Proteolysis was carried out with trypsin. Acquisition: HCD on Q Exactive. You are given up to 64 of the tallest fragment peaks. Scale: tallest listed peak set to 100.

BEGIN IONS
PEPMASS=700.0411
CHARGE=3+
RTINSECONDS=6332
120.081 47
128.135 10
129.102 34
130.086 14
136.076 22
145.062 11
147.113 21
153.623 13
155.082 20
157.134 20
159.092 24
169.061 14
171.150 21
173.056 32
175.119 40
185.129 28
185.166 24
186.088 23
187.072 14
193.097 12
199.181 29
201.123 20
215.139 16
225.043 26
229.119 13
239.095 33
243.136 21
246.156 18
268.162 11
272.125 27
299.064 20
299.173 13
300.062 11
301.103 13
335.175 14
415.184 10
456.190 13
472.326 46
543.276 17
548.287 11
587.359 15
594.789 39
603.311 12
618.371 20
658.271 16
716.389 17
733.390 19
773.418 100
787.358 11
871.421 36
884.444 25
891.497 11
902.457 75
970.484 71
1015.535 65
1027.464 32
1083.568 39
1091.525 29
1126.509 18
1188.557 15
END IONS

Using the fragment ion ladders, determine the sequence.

Precursor neutral mass is 2097.101 Da (m/z 700.0411, charge state 3+).

Reading the y ions from the C-terminus, with water plus a proton (19.018) as the start:
y1 175.119: +156.101 = R
y2 246.156: +71.037 = A
y4 472.326: +226.170 = maybe L/I + L/I
y5 587.359: +115.033 = D
y6 716.389: +129.030 = E
y7 773.418: +57.029 = G
y8 902.457: +129.039 = E
y9 1015.535: +113.078 = L/I
Step from the last y ion to MH+: 1082.57 = an unassigned stretch

Take a proton (1.007) as the start and read the b series from the N-terminus:
b2 185.129: +184.122 = tentatively A + L/I, order unknown
b3 299.173: +114.044 = N
b(n) 871.421: +572.248 = an unassigned stretch
b(n) 970.484: +99.063 = V
b(n) 1083.568: +113.084 = L/I

These singly charged ions give only part of the sequence: {184.122}N{572.248}VLLEGED{226.170}AR. I and L are not distinguished.

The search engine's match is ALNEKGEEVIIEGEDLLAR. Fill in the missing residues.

184.122 = AL (calculated 184.121)
572.248 = EKGEE (calculated 572.244)
226.170 = LL (calculated 226.168)
Calculated mass 2097.095 Da; observed 2097.101 Da.

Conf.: very high
Ion assignments: y7 773.418 | y8 902.457 | b9 970.484 | y9 1015.535 | y4 472.326 | y1 175.119 | b10 1083.568 | b8 871.421 | b2 185.129 | y8-H2O 884.444 | internal-IE 243.136 | internal-EV-CO 201.123 | a2 157.134 | y2 246.156 | y6 716.389 | internal-IE-CO 215.139 | y5 587.359 | internal-GE-H2O 169.061 | internal-GE 187.072 | b3 299.173 | internal-EV 229.119 | internal-GEEV 415.184